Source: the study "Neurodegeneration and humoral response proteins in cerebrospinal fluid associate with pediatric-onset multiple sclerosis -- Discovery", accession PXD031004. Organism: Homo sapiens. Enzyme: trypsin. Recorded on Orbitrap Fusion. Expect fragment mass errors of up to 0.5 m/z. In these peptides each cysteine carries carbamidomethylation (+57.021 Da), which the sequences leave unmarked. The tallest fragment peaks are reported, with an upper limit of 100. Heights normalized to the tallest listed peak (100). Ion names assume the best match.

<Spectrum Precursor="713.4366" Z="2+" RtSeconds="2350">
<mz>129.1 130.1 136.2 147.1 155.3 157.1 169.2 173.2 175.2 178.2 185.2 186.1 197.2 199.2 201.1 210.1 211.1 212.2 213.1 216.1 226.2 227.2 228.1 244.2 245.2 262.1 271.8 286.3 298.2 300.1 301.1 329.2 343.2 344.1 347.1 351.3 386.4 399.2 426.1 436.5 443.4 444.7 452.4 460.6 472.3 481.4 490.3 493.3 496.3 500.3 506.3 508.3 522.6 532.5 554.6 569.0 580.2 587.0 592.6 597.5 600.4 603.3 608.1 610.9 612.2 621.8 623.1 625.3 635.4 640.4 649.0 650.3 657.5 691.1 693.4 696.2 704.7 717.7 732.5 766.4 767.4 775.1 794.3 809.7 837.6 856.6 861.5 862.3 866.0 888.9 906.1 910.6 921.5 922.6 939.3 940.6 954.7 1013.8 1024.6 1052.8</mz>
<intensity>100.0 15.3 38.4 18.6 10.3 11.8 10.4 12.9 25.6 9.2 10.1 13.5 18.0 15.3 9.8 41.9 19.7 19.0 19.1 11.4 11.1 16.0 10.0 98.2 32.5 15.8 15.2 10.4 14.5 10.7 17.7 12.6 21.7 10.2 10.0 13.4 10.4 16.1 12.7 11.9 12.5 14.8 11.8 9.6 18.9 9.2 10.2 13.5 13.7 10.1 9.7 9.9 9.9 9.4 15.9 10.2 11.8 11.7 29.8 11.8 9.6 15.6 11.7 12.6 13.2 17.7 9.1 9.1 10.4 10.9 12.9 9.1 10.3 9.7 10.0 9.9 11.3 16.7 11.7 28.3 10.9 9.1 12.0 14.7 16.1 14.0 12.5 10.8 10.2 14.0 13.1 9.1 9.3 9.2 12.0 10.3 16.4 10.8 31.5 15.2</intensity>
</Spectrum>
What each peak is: 147.1 y1 | 244.2 y2 | 954.7 y9 | 472.3 b4 | 129.1 y1-H2O | 227.2 y2-NH3 | 837.6 y8-H2O | 343.2 y3 or a3
Call: ELKTVQAVLTVPK
Estimated probability: 99%
Mods: none
Molecular formula: C65H116N16O19
Calculated mass: 1424.8603 Da
Mass error: -1.1 ppm
Cleavages seen: 3 of 12
Precursor neutral mass: 1424.859 Da